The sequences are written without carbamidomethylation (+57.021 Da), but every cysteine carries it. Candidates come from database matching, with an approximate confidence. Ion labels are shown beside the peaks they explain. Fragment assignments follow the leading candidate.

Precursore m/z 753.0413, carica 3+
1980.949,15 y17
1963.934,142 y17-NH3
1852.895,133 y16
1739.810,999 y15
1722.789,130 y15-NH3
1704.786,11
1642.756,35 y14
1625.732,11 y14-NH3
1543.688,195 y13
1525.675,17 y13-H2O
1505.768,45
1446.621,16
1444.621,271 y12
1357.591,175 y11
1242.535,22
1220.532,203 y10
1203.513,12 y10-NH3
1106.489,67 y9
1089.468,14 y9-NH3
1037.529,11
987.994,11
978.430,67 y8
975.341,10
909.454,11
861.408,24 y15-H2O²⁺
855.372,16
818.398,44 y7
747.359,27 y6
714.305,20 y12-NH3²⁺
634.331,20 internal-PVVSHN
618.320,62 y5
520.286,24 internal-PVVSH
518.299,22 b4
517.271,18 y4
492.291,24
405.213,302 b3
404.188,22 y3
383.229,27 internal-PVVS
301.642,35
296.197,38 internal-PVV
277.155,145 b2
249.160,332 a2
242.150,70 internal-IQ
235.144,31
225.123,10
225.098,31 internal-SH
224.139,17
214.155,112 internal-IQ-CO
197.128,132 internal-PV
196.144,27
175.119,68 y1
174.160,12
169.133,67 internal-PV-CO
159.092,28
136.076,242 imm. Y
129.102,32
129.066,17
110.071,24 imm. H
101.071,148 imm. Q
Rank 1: YIQIPVVSHNQCAETLNDR, secure
Formula: C96H153N29O32S
Error: +2.8 ppm
Explained intensity: 92%
Cleavages seen: 16 of 18
Termini: one end was not made by the enzyme

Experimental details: Sample organism: Xenopus laevis. Recorded for this sample: material: calvaria bone (frontoparietal); time: stage NF60 (metamorphic tadpole). Proteolysis was carried out with trypsin. MS used: Q Exactive HF-X. Multiply charged fragments may be listed at their singly charged m/z, since the data were charge-deconvoluted.